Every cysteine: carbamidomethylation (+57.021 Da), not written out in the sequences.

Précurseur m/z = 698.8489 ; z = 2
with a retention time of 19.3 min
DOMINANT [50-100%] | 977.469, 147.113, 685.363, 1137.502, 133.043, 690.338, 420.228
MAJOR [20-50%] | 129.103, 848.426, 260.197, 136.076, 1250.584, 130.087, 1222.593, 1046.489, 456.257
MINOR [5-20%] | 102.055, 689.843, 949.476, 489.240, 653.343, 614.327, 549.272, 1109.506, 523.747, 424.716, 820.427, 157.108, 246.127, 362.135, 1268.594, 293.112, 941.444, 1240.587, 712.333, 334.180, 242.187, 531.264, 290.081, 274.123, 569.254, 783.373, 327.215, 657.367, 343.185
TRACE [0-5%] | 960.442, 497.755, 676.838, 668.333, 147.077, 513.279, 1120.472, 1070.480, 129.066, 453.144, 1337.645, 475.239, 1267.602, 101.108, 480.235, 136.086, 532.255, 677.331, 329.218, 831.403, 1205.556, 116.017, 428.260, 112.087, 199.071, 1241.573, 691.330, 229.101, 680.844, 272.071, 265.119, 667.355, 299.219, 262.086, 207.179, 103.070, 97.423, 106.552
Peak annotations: b9 (977.469), y1 (147.113), b7 (685.363), b10 (1137.502), immonium C(cam) (133.043), p-NH3^2 (690.338), y3 (420.228), y1-H2O (129.103), b8 (848.426), y2 (260.197), immonium Y (136.076), b11 (1250.584), y1-NH3 (130.087), a11 (1222.593), b4 (456.257), immonium E (102.055), p-H2O^2 (689.843), a9 (949.476), b9^2 (489.240), b6 (614.327), y4 (549.272), a10 (1109.506), b8^2 (424.716), a8 (820.427), internal CL-CO (246.127), internal YE (293.112), y8 (941.444), y11 (1240.587), y5 (712.333), b7-H2O^2 (334.180), y2-H2O (242.187), y4-H2O (531.264), internal EC (290.081), internal CL (274.123), b10^2 (569.254), y6 (783.373), b3 (327.215), a7 (657.367), b7^2 (343.185), b9-NH3 (960.442), b7-NH3 (668.333), b5 (513.279), b10-NH3 (1120.472), y9 (1070.480), internal YEC (453.144), immonium K (101.108), b9-H2O^2 (480.235), b8-NH3 (831.403), a4 (428.260), immonium R-NH3 (112.087), y11 13C (1241.573), internal EC-H2O (272.071), internal YE-CO (265.119), b7-H2O (667.355), a3 (299.219), internal EC-CO (262.086)
Peptide call: RAVEGTAYECLK
Conf.: 0.99
Next best: none
Molecular formula: C59H97N17O20S | Calculated mass: 1395.6816 Da | Mass error: +1.1 ppm | Backbone bonds with an ion: 10 of 11 | Organism: Photorhabdus laumondii | Measured neutral mass: 1395.683 Da | Order not shown by the fragments: A2-V3

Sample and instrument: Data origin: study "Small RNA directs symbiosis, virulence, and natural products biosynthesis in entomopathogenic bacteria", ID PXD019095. The sample was taken from Photorhabdus laumondii. Proteolysis was carried out with trypsin. Instrument for these spectra: Q Exactive.